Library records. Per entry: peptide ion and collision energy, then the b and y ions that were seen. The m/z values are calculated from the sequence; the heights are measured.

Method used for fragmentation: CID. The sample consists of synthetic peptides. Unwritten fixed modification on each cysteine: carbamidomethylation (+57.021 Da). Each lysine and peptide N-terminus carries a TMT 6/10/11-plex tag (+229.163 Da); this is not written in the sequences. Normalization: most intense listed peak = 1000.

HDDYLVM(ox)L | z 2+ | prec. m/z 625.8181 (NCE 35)
mz[279.14]=170 y2|mz[378.21]=60 y3|mz[437.22]=30 b5^2+|mz[486.75]=210 b6^2+|mz[491.29]=20 y4|mz[560.27]=1000 b7^2+|mz[597.28]=20 b3|mz[760.35]=40 b4|
mz[873.43]=160 b5|mz[972.50]=450 b6

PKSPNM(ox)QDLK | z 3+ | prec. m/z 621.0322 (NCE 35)
mz[376.28]=250 y1|mz[386.26]=250 b3^2+|mz[489.36]=1000 y2|mz[491.81]=250 b5^2+|mz[565.33]=250 b6^2+|mz[589.31]=500 y8^2+|mz[604.39]=250 y3|mz[686.87]=750 b8^2+

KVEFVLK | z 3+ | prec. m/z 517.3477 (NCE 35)
mz[188.64]=20 y1^2+|mz[294.22]=120 b1^2+|mz[294.72]=20 y3^2+|mz[343.75]=180 b2^2+|mz[368.25]=10 y4^2+|mz[376.28]=250 y1|mz[408.27]=1000 b3^2+|mz[432.77]=30 y5^2+|
mz[481.81]=470 b4^2+|mz[482.31]=50 y6^2+|mz[489.36]=420 y2|mz[531.34]=360 b5^2+|mz[587.43]=200 b1|mz[588.43]=310 y3|mz[735.50]=240 y4|mz[815.54]=30 b3|
mz[864.54]=50 y5|mz[962.61]=20 b4|mz[963.61]=60 y6|mz[1061.68]=10 b5|mz[1174.76]=20 b6

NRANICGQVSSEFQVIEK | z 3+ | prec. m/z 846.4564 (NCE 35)
mz[343.20]=20 b4^2+|mz[359.24]=30 y4^2+|mz[376.28]=240 y1|mz[399.74]=10 b5^2+|mz[479.76]=20 b6^2+|mz[500.31]=20 b2|mz[505.32]=260 y2|mz[508.27]=20 b7^2+|
mz[571.35]=20 b3|mz[572.30]=260 b8^2+|mz[618.40]=500 y3|mz[621.83]=100 b9^2+|mz[648.36]=10 y9^2+|mz[665.35]=150 b10^2+|mz[685.39]=30 b4|mz[697.89]=10 y10^2+|
mz[708.86]=90 b11^2+|mz[717.47]=350 y4|mz[761.92]=10 y11^2+|mz[773.39]=360 b12^2+|mz[798.48]=70 b5|mz[870.45]=10 y13^2+|mz[910.95]=1000 b14^2+|mz[958.51]=30 b6|
mz[960.48]=670 b15^2+|mz[992.60]=170 y6|mz[1015.53]=30 b7|mz[1017.03]=310 b16^2+|mz[1019.53]=10 y16^2+|mz[1081.55]=250 b17^2+|mz[1097.58]=20 y17^2+|mz[1121.64]=40 y7|
mz[1143.59]=50 b8|mz[1208.67]=50 y8|mz[1242.66]=50 b9|mz[1295.70]=80 y9|mz[1329.69]=20 b10|mz[1394.77]=20 y10|mz[1416.72]=10 b11|mz[1545.76]=40 b12|
mz[1692.83]=10 b13

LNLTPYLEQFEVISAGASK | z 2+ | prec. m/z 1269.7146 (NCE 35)
mz[376.28]=122 y1|mz[457.30]=219 b2|mz[463.31]=98 y2|mz[534.34]=49 y3|mz[570.38]=219 b3|mz[591.37]=195 y4|mz[619.35]=12 y10^2+|mz[662.40]=146 y5|
mz[671.43]=622 b4|mz[747.90]=24 y12^2+|mz[749.44]=463 y6|mz[768.48]=24 b5|mz[804.45]=49 y13^2+|mz[862.52]=317 y7|mz[885.98]=37 y14^2+|mz[931.55]=110 b6|
mz[934.50]=37 y15^2+|mz[961.59]=219 y8|mz[985.03]=37 y16^2+|mz[1041.57]=12 y17^2+|mz[1044.63]=122 b7|mz[1090.63]=159 y9|mz[1098.59]=61 y18^2+|mz[1173.67]=207 b8|
mz[1237.70]=1000 y10|mz[1301.73]=85 b9|mz[1365.76]=134 y11|mz[1448.80]=85 b10|mz[1494.80]=122 y12|mz[1577.84]=122 b11|mz[1607.88]=85 y13|mz[1676.91]=159 b12|
mz[1770.95]=24 y14|mz[1789.99]=122 b13|mz[1868.00]=463 y15|mz[1877.03]=24 b14|mz[1948.06]=24 b15|mz[1969.05]=73 y16

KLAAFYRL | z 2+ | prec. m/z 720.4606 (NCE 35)
mz[288.20]=20 y2|mz[421.80]=110 b4^2+|mz[451.27]=40 y3|mz[495.33]=220 b5^2+|mz[576.86]=240 b6^2+|mz[587.43]=220 b1|mz[598.33]=110 y4|mz[654.91]=1000 b7^2+|
mz[669.37]=80 y5|mz[700.51]=80 b2|mz[740.41]=120 y6|mz[771.55]=90 b3|mz[842.59]=110 b4|mz[853.49]=190 y7|mz[989.65]=120 b5|mz[1152.72]=100 b6

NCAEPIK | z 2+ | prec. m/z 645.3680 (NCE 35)
mz[344.21]=120 b1|mz[376.28]=360 y1|mz[473.77]=20 y6^2+|mz[489.36]=50 y2|mz[504.24]=160 b2|mz[575.28]=190 b3|mz[586.41]=1000 y3|mz[704.32]=790 b4|
mz[715.46]=120 y4|mz[786.49]=140 y5|mz[801.38]=60 b5|mz[914.46]=180 b6|mz[946.52]=110 y6

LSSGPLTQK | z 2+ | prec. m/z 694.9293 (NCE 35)
mz[343.25]=459 b1|mz[376.28]=602 y1|mz[408.26]=20 y5^2+|mz[430.29]=265 b2|mz[436.77]=20 y6^2+|mz[480.29]=31 y7^2+|mz[504.33]=388 y2|mz[517.32]=357 b3|
mz[523.81]=41 y8^2+|mz[574.34]=367 b4|mz[605.38]=439 y3|mz[671.39]=224 b5|mz[718.47]=51 y4|mz[784.48]=245 b6|mz[815.52]=531 y5|mz[872.54]=571 y6|
mz[885.52]=255 b7|mz[959.57]=439 y7|mz[1013.58]=296 b8|mz[1046.60]=1000 y8

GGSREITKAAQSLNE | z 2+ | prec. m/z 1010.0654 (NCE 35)
mz[431.25]=10 b3|mz[545.31]=50 y8^2+|mz[587.35]=30 b4|mz[595.83]=10 y9^2+|mz[644.39]=180 b8^2+|mz[652.37]=20 y10^2+|mz[661.32]=40 y6|mz[679.91]=180 b9^2+|
mz[715.43]=180 b10^2+|mz[716.39]=130 b5|mz[716.90]=50 y11^2+|mz[732.35]=30 y7|mz[779.46]=400 b11^2+|mz[794.95]=40 y12^2+|mz[822.98]=360 b12^2+|mz[829.47]=70 b6|
mz[838.46]=20 y13^2+|mz[866.97]=30 y14^2+|mz[879.52]=270 b13^2+|mz[930.52]=180 b7|mz[936.54]=1000 b14^2+|mz[1089.61]=50 y8|mz[1190.66]=50 y9|mz[1287.78]=40 b8|
mz[1303.74]=50 y10|mz[1358.82]=30 b9|mz[1429.85]=40 b10|mz[1432.78]=40 y11|mz[1557.91]=20 b11

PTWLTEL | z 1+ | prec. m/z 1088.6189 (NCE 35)
mz[428.27]=60 b2|mz[614.35]=260 b3|mz[727.43]=410 b4|mz[828.48]=310 b5|mz[957.52]=1000 b6

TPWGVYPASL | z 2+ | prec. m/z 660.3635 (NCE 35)
mz[219.13]=40 y2|mz[331.22]=40 b1|mz[387.22]=570 y4|mz[550.29]=670 y5|mz[614.35]=60 b3|mz[671.37]=10 b4|mz[706.38]=40 y7|mz[770.44]=740 b5|
mz[933.50]=1000 b6|mz[989.51]=50 y9|mz[1101.59]=90 b8

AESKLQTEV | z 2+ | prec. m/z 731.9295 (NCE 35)
mz[301.21]=40 b1|mz[430.25]=110 b2|mz[437.77]=80 b4^2+|mz[494.32]=140 b5^2+|mz[517.28]=10 b3|mz[558.34]=480 b6^2+|mz[608.87]=300 b7^2+|mz[673.39]=1000 b8^2+|
mz[874.54]=40 b4|mz[946.58]=20 y6|mz[987.62]=50 b5|mz[1033.61]=130 y7|mz[1115.68]=20 b6|mz[1162.65]=70 y8

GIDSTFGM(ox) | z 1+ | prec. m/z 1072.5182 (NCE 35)
mz[400.28]=90 b2|mz[515.30]=1000 b3|mz[558.22]=10 y5|mz[602.33]=140 b4|mz[673.25]=20 y6|mz[703.38]=350 b5|mz[786.33]=10 y7|mz[850.45]=670 b6|
mz[907.47]=550 b7